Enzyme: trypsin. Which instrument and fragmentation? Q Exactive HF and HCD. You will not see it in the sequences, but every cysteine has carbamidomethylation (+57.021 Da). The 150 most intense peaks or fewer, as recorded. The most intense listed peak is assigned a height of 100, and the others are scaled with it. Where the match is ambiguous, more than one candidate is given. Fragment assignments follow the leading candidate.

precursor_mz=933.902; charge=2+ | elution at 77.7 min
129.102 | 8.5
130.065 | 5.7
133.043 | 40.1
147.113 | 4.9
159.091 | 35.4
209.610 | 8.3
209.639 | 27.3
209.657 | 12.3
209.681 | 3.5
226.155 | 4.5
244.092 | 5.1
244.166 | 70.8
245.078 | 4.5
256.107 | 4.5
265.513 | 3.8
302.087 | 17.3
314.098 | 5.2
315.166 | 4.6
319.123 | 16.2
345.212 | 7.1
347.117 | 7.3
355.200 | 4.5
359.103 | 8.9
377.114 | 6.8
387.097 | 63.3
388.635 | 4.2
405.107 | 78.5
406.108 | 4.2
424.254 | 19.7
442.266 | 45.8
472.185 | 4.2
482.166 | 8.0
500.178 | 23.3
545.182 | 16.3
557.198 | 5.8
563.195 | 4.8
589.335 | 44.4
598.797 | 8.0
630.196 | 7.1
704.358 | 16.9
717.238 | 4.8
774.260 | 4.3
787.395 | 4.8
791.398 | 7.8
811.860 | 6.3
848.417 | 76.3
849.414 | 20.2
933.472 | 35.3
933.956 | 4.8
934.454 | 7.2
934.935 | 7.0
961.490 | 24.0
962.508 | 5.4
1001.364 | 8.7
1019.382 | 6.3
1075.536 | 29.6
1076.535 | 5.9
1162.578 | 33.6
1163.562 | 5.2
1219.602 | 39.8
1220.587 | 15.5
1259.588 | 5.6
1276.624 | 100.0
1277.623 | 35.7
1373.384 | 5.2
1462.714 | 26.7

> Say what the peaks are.
147.113 -> y1 +K, 244.166 -> y2 +P, 345.212 -> y3 +T, 442.266 -> y4 +P, 589.335 -> y5 +F, 704.358 -> y6 +D, 791.398 -> y7 +S, 848.417 -> y8 +G, 961.490 -> y9 +L, 1075.536 -> y10 +N, 1162.578 -> y11 +S, 1219.602 -> y12 +G, 1276.624 -> y13 +G, 1462.714 -> y14 +W, 811.860 -> y15++ +C, 245.078 -> b2 +ED, 405.107 -> b3 +C, 1019.382 -> b9, 129.102 -> y1-H2O, 226.155 -> y2-H2O, 424.254 -> y4-H2O, 1259.588 -> y13-NH3, 387.097 -> b3-H2O, 630.196 -> b5-H2O, 774.260 -> b7-H2O, 1001.364 -> b9-H2O, 377.114 -> a3, 315.166 -> internal SNL, 319.123 -> internal CW-CO, 347.117 -> internal CW, 133.043 -> immonium C(cam), 159.091 -> immonium W, 406.108 -> b3 13C, 849.414 -> y8 13C, 1076.535 -> y10 13C, 1277.623 -> y13 13C

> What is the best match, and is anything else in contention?
EDCWGGSNLGSDFPTPK
Est. probability: 99%

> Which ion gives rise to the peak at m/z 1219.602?
The peak at m/z 1219.602 is the ion y12, which here means the last 12 residues (GSNLGSDFPTPK), charge 1+.